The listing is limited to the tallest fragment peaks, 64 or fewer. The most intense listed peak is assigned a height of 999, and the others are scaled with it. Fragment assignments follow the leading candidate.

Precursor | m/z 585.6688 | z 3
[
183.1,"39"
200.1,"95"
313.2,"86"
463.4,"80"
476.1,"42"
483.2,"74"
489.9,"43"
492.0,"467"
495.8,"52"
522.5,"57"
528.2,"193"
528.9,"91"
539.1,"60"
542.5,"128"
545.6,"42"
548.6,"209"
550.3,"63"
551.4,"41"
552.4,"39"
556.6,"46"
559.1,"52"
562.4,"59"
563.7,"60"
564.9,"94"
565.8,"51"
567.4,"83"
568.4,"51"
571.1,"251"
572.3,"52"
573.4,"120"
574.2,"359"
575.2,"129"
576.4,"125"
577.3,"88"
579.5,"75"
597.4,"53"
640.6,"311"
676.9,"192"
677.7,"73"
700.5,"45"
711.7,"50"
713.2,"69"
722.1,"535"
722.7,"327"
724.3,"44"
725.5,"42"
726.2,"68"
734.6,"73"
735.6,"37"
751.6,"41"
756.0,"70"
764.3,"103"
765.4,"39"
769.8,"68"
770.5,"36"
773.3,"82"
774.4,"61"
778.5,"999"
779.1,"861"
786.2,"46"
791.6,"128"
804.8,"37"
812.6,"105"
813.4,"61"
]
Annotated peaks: 778.5 = y14++, 722.1 = y13++, 492.0 = y9++, 640.6 = y12++, 548.6 = y10++, 200.1 = b2+, 313.2 = b3+, 773.3 = b7+, 463.4 = y8++, 597.4 = y5+
ID: AQLYLALGNTLHTLAR [90%]
Modified residues: none; Theoretical neutral mass: 1753.9839 Da; Precursor error: +0.4 ppm; Bond coverage: 7 of 15; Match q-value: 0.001; Residues the ladder does not order: A1-Q2, L5-A6, N9-L11, H12-R16

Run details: Species listed for the study: Bathymodiolus thermophilus and Bathymodiolus azoricus. Conditions of this sample: material: gill tissue. Protease for the digest: trypsin. Low-resolution MS/MS; allow 0.5 m/z on fragment masses.